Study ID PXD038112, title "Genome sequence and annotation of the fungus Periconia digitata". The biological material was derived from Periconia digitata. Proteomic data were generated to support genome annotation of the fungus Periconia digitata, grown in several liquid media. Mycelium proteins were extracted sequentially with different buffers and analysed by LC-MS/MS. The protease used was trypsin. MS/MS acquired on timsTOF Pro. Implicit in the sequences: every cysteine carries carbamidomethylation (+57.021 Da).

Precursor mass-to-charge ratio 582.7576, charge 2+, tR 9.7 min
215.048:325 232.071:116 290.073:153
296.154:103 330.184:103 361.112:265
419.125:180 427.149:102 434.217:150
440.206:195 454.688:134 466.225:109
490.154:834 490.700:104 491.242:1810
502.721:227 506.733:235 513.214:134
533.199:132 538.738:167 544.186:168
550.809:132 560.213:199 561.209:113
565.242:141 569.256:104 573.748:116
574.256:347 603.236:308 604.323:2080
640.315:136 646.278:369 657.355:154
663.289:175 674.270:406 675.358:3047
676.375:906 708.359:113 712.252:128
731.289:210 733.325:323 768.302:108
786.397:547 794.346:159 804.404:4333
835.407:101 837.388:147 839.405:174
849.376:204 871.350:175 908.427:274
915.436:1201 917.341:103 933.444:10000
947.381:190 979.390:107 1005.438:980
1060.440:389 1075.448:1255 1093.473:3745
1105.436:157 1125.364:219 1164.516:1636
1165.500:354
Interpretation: ACEEALGSAEK
Assignment confidence: 99%
Modifications: only the fixed ones
Chemical formula: C46H77N13O20S
Theoretical neutral mass: 1163.5129 Da
Backbone bonds with an ion: 7 of 10
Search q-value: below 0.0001
Source protein: Dynein light chain (PDIGIT_LOCUS11806, A0A9W4XNR5)
Species: Periconia digitata
Neutral mass: 1163.501 Da
What each peak is: 232.071: b2 | 361.112: b3 | 434.217: y4 | 490.154: b4 | 491.242: y5 | 538.738: y10-NH3++ | 573.748: precursor-H2O++ | 574.256: precursor-NH3++ | 604.323: y6 | 646.278: a6 | 657.355: y7-H2O | 674.270: b6 | 675.358: y7 | 731.289: b7 | 786.397: y8-H2O | 804.404: y8 | 871.350: b9-H2O | 915.436: y9-H2O | 933.444: y9 | 1075.448: y10-H2O | 1093.473: y10